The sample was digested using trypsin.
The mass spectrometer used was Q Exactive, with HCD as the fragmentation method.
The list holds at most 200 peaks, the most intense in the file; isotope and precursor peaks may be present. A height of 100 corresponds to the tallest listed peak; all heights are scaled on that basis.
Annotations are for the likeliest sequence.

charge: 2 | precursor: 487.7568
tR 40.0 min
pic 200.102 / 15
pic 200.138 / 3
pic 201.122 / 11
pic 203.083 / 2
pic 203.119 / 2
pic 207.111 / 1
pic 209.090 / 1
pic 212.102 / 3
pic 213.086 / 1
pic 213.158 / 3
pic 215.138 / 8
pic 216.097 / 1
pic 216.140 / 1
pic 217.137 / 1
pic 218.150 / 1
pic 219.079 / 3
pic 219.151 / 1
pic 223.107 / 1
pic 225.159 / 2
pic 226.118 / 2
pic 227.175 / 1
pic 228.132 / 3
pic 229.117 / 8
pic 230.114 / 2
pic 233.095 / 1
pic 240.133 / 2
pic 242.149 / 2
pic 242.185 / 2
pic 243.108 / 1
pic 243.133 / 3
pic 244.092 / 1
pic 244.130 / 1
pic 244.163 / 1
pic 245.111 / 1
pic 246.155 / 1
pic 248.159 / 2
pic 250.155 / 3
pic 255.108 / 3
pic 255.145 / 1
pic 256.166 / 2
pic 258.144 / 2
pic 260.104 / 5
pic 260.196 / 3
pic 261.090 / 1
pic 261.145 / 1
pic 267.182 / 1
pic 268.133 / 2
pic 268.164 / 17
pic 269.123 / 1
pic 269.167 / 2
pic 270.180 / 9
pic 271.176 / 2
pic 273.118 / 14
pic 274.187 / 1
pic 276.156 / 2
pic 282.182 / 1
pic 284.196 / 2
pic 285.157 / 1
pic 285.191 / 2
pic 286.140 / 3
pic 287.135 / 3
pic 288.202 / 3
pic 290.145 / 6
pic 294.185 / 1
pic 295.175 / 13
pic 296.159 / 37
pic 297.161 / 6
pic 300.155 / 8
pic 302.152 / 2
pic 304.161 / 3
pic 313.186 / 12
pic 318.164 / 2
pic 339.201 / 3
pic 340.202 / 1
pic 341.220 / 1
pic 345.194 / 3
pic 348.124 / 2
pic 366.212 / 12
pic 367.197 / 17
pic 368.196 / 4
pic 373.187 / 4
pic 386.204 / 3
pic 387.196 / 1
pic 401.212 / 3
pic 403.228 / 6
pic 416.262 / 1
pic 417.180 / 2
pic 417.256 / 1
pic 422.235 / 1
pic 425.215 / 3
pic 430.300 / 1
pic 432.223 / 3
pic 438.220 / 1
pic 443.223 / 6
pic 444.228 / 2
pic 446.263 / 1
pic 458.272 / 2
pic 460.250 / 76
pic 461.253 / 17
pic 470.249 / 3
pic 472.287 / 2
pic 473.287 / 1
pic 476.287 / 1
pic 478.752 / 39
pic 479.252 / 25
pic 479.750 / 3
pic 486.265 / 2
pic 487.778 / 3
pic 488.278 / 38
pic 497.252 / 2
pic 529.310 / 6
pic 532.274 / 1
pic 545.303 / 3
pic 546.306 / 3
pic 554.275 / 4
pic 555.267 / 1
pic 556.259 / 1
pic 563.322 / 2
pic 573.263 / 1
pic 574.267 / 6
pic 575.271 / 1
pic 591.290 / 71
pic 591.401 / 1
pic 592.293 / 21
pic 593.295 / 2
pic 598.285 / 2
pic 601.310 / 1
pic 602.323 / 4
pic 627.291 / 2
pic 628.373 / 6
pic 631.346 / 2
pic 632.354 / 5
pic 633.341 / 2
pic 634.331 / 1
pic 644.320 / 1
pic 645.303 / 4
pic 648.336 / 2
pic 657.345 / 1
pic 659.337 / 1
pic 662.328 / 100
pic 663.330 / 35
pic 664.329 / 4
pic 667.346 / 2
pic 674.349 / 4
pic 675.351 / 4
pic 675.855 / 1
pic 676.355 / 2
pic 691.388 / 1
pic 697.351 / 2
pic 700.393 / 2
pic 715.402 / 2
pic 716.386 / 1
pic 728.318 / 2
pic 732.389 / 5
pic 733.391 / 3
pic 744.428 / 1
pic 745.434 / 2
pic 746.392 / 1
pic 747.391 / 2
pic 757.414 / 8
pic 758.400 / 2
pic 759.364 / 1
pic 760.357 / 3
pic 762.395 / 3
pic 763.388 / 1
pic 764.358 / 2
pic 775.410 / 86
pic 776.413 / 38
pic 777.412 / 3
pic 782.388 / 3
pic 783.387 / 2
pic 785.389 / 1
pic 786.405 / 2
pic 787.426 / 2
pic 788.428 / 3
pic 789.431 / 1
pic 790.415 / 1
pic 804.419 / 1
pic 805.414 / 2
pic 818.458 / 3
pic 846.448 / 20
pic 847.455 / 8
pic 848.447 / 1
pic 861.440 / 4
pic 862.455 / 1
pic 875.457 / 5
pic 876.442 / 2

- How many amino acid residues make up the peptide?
  Its length is 9 residues.

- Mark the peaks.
  290.145: y2 +DR | 403.228: y3 +I | 460.250: y4 +G | 591.290: y5 +M | 662.328: y6 +A | 775.410: y7 +I | 846.448: y8 +A | 200.102: b2 +QA | 313.186: b3 +I | 273.118: y2-17 | 386.204: y3-17 | 443.223: y4-17 | 574.267: y5-17 | 644.320: y6-18 | 645.303: y6-17 | 295.175: b3-18 | 296.159: b3-17 | 366.212: b4-18 | 367.197: b4-17 | 497.252: b5-18 | 554.275: b6-18 | 782.388: b8-18 | 285.191: a3 | 478.752: p-18^2 | 201.122: internal ID-28 | 203.083: internal AM | 229.117: internal ID | 256.166: internal AIA | 260.104: internal AMG | 286.140: internal GID | 302.152: internal MGI | 373.187: internal IAMG | 417.180: internal MGID | 297.161: b3-17 M+1 | 444.228: y4-17 M+1 | 461.253: y4 M+1 | 479.252: p-18^2 M+1 | 479.750: p-18^2 M+2 | 575.271: y5-17 M+1 | 592.293: y5 M+1 | 593.295: y5 M+2 | 663.330: y6 M+1 | 664.329: y6 M+2 | 776.413: y7 M+1 | 777.412: y7 M+2 | 783.387: b8-18 M+1 | 847.455: y8 M+1

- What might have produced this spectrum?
  QAIAMGIDR, 0.99

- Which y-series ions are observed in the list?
  y2, y3, y4, y5, y6, y7 and y8.

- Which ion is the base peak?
  mz=662.328; ion=y6; description=the last 6 residues (AMGIDR), charge 1+

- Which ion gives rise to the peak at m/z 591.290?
  The peak at m/z 591.290 is assigned to y5, which represents the last 5 residues (MGIDR), charge 1+.